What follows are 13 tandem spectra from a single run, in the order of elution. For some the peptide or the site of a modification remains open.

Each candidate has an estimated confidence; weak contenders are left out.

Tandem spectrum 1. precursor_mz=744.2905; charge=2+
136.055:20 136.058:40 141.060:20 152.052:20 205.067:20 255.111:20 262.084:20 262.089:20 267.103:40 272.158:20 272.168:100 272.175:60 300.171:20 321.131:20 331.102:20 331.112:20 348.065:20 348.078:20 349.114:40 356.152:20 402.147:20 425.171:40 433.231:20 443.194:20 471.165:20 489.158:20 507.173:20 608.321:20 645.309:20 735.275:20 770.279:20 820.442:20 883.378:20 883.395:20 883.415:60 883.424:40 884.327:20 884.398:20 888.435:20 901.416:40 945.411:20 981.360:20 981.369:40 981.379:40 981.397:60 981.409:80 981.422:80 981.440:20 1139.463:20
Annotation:
205.07 b2+
262.08 b3+
272.18 y2+
331.11 b4-H2O+
349.11 b4+
356.15 b5-CH4SO+
402.15 b5-H2O+
735.28 p-H2O++
770.28 y6+
883.42 y9-H3PO4+
884.33 y8+
981.38 y9+
1139.46 y11+
Possible sequences: {"M[Oxidation]GGSASPGGPM[Oxidation]SS[Phospho]PR": "90%", "M[Oxidation]GGSASPGGPM[Oxidation]S[Phospho]SPR": "5%"}

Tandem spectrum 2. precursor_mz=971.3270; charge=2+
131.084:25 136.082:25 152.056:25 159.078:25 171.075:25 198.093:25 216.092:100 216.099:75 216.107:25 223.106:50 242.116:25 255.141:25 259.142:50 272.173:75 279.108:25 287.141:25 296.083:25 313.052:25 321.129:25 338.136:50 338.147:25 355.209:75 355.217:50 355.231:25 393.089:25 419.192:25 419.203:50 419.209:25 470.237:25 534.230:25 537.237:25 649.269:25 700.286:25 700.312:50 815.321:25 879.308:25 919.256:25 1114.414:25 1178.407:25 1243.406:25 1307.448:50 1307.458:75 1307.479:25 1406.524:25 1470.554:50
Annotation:
159.08 b2+
216.10 b3+
255.14 y2-NH3+
259.14 a4+
272.17 y2+
287.14 b4+
355.21 y3-CH4SO+
419.21 y3+
470.24 y4-CH4SO+
534.23 y4+
537.24 b6+
649.27 y5+
815.32 y7-CH4SO+
879.31 y7+
1178.41 y10-H3PO4+
1307.45 y11-H3PO4+
Possible sequences: {"SAGASYES[Phospho]DDDDDDM[Oxidation]PR": "99%"}

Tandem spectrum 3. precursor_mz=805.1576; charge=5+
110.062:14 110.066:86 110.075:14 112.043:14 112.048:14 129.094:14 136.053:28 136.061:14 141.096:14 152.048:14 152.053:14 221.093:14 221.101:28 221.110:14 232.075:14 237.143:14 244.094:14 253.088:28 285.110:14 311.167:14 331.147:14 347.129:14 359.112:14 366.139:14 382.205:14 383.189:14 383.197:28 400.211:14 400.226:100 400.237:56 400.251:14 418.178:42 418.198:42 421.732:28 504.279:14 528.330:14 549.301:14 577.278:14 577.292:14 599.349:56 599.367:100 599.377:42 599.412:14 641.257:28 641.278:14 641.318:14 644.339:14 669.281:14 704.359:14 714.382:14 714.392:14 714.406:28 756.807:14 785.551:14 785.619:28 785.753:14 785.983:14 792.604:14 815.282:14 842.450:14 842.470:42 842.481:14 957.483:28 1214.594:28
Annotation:
110.08 immonium H
244.09 internal-DGA
285.11 b2+
383.20 y3-NH3+
400.23 y3+
400.24 internal-RDK
418.18 b7++
421.73 y8++
528.33 y4+
577.28 b5-CH4SO+
599.37 y5+
641.28 b5+
704.36 y20+++
714.39 y6+
785.55 p-H3PO4^5
785.75 p-H3PO4^5 iso1
842.45 y8+
957.48 y9+
1214.59 y12+
Possible sequences: {"HM[Oxidation]QEVHGVS[Phospho]IQHDSDDERDKEAPAAGEDGADAKPQR": "65%", "HM[Oxidation]QEVHGVSIQHDS[Phospho]DDERDKEAPAAGEDGADAKPQR": "25%"}

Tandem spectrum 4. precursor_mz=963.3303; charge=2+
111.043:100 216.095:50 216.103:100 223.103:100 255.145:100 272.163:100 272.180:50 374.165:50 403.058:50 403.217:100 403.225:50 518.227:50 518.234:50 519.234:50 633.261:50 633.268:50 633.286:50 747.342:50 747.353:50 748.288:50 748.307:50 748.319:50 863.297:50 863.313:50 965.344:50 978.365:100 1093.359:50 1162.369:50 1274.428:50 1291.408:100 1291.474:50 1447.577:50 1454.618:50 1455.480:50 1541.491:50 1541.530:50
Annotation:
216.10 b3+
255.15 y2-NH3+
374.17 b5+
403.22 y3+
518.23 y4+
633.27 y5+
748.29 y6+
863.31 y7+
965.34 b10-H3PO4+
978.37 y8+
1093.36 y9+
1162.37 y10-H3PO4+
1291.41 y11-H3PO4+
1541.53 y13-H3PO4+
Possible sequences: {"SAGASYES[Phospho]DDDDDDMPR": "99%"}

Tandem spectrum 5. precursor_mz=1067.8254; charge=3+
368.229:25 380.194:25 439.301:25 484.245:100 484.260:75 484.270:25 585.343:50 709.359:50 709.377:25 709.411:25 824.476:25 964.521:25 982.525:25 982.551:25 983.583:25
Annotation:
484.25 y4+
585.34 b6+
709.36 y6+
824.48 b9+
964.52 b11-H2O+
982.53 b11+
Possible sequences: {"KGQVATPAAGTPAVGGT[Phospho]PQPGSEEGS[Phospho]PQPPDR": "35%", "KGQVATPAAGTPAVGGTPQPGS[Phospho]EEGS[Phospho]PQPPDR": "15%"}

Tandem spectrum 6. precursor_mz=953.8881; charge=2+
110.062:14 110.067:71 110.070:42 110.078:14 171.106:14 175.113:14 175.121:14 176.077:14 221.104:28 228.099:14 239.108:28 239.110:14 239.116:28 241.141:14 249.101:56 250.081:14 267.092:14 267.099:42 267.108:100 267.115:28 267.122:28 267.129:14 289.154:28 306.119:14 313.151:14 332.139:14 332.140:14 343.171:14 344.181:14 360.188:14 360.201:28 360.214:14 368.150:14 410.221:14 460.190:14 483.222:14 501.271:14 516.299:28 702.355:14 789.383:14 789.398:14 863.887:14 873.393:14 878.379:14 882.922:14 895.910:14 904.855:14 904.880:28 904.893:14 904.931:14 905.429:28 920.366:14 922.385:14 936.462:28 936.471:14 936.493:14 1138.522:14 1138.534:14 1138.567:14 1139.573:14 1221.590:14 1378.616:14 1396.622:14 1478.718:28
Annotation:
110.07 immonium H
175.12 y1+
239.12 a2+
249.10 b2-H2O+
267.11 b2+
343.17 y3-NH3+
360.20 y3+
368.15 b3+
702.36 y6+
789.40 y7+
904.88 p-H3PO4++
936.47 y8+
1138.52 y10+
Possible sequences: {"HETS[Phospho]SM[Oxidation]SDFSWGVANR": "50%", "HETSS[Phospho]M[Oxidation]SDFSWGVANR": "35%", "HET[Phospho]SSM[Oxidation]SDFSWGVANR": "10%"}

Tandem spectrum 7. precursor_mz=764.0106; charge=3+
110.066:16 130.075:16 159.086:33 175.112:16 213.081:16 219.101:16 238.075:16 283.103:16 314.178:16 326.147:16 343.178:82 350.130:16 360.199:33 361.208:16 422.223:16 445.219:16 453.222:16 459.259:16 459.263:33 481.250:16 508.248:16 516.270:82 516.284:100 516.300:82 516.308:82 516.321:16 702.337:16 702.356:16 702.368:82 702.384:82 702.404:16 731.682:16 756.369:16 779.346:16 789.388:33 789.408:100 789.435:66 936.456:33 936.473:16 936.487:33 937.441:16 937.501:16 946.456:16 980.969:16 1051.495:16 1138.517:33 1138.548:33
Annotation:
343.18 y3-NH3+
360.20 y3+
459.26 y4+
516.28 y5+
702.37 y6+
789.41 y7+
936.47 y8+
1051.50 y9+
1138.52 y10+
Possible sequences: {"LT[Phospho]GKHETSSMSDFSWGVANR": "30%", "LTGKHETS[Phospho]SMSDFSWGVANR": "20%", "LTGKHETSS[Phospho]MSDFSWGVANR": "20%", "LTGKHET[Phospho]SSMSDFSWGVANR": "15%"}

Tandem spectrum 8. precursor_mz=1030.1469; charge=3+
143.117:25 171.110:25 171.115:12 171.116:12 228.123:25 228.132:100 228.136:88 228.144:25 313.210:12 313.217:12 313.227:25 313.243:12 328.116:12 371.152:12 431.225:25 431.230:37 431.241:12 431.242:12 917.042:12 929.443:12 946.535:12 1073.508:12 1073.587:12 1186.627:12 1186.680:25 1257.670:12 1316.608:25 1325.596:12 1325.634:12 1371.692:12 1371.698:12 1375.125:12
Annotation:
143.12 a2+
171.12 b2+
228.14 b3+
431.24 y4+
1186.63 y12+
1257.67 y13+
1325.60 y27-H3PO4++
1371.70 y14+
Possible sequences: {"AVGLPS[Phospho]DADMGNSEVGHNALGSGQVVDQGAR": "30%", "AVGLPSDADMGNS[Phospho]EVGHNALGSGQVVDQGAR": "30%"}

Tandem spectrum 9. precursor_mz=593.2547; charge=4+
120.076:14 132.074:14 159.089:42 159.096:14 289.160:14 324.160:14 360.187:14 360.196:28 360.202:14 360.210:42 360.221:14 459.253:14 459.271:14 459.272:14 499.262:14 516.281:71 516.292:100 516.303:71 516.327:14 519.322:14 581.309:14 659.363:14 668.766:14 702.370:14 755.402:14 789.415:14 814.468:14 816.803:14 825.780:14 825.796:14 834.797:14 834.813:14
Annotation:
159.09 immonium W
289.16 y2+
360.20 y3+
459.27 y4+
499.26 y5-NH3+
516.29 y5+
668.77 b12-H3PO4++
702.37 y6+
789.42 y7+
825.80 b14-H2O++
834.80 b14++
Possible sequences: {"LTGKHETS[Phospho]S[Phospho]MSDFSWGVANR": "10%", "LTGKHETS[Phospho]SMS[Phospho]DFSWGVANR": "10%", "LTGKHETSS[Phospho]MS[Phospho]DFSWGVANR": "10%", "LT[Phospho]GKHETSS[Phospho]MSDFSWGVANR": "10%"}

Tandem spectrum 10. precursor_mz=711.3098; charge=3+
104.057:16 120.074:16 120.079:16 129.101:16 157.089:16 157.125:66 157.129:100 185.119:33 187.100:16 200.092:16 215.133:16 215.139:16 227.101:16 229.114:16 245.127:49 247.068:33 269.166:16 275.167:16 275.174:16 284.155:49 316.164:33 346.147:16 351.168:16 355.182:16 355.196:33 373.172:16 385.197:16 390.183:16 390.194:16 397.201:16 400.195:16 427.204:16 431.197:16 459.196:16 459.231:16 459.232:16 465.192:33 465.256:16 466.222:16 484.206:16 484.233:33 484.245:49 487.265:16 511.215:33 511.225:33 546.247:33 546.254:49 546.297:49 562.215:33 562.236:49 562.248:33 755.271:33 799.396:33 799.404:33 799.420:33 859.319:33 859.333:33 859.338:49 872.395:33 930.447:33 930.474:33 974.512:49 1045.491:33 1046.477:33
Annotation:
120.08 immonium F
129.10 y1-H2O+
275.17 y3+
355.20 b4+
373.17 y4-NH3+
390.19 y4+
466.22 b5-H2O+
484.25 b5+
546.25 y6-H3PO4+
755.27 y7-NH3+
799.40 b8+
859.32 y8+
930.45 b9+
Possible sequences: {"SPVAEPFAMDVESQSS[Phospho]DGAK": "55%", "SPVAEPFAMDVESQS[Phospho]SDGAK": "30%"}

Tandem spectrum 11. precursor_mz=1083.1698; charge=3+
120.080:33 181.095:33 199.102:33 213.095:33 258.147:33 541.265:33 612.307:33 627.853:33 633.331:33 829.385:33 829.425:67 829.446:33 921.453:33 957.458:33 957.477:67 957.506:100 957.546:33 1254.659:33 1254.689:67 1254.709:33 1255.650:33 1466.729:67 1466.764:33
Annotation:
120.08 immonium F
258.15 b3+
541.27 internal-PVSAAD
627.85 y14++
633.33 y7+
829.45 y9+
957.51 y11+
1254.66 y14+
1466.76 y16+
Possible sequences: {"GTVAAEKT[Phospho]EYEDEFMPDPTVGAPVSAADAAK": "30%", "GTVAAEKTEY[Phospho]EDEFMPDPTVGAPVSAADAAK": "30%"}

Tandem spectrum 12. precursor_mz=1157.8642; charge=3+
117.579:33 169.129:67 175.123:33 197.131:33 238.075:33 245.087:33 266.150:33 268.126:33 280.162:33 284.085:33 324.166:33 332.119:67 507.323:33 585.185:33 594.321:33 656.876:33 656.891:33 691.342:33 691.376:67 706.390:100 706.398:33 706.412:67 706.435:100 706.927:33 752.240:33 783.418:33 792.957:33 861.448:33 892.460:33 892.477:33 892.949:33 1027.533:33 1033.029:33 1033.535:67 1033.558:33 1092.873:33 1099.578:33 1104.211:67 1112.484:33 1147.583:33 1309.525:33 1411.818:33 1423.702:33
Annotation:
197.13 b2+
656.88 y13++
691.34 y7+
706.41 y14++
783.42 y16-H2O++
892.48 y18++
1033.03 y21-H3PO4++
1033.54 y21-H3PO4++ iso1
1309.53 b12+
1411.82 y14+
Possible sequences: {"VPM[Oxidation]S[Phospho]PVGSDDEVPS[Phospho]DAEGDVPVVGIRPSGGAFR": "50%", "VPM[Oxidation]SPVGS[Phospho]DDEVPS[Phospho]DAEGDVPVVGIRPSGGAFR": "5%"}

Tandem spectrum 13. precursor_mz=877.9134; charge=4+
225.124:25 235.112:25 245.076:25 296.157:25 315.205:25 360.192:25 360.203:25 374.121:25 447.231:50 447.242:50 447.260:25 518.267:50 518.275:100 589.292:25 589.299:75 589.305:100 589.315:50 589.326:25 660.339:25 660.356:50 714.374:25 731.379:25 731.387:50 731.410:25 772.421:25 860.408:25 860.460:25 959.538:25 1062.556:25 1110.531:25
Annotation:
360.20 y3+
374.12 internal-DEE
447.23 y4+
518.27 y5+
589.31 y6+
660.34 y7+
731.38 y8+
Possible sequences: {"EAPPT[Phospho]PERPLAALSYASSDDEEELEAAAASGQR": "50%"}

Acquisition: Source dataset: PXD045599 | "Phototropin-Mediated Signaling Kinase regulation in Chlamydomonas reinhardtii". The sample was obtained from Chlamydomonas reinhardtii. Phosphoproteomics of Chlamydomonas reinhardtii wild type and phototropin mutant cells to find kinases in the phototropin signaling pathway. Cells were dark acclimated and then exposed to blue light. Digestion of the proteins employed trypsin. MS instrument: TripleTOF 5600.